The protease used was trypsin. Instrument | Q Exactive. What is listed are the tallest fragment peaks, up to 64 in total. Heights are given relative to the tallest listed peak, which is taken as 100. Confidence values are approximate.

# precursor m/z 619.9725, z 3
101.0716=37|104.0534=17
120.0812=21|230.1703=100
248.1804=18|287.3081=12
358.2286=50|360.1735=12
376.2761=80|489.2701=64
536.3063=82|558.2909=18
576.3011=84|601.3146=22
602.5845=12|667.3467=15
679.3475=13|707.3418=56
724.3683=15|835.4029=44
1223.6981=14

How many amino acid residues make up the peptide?
Residue count: 11.

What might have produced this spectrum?
#1 [TMT6plex]-QMSMQLDQMC[Carbamidomethyl]K[TMT6plex]: 0.99

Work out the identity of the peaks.
y1 376.2761 | y2 536.3063 | y3 667.3467 | b1 358.2286 | b2 489.2701 | b3 576.3011 | b4 707.3418 | b5 835.4029 | b3-H2O 558.2909 | a4 679.3475 | imm. Q 101.0716 | imm. M 104.0534 | tag ion 230.1703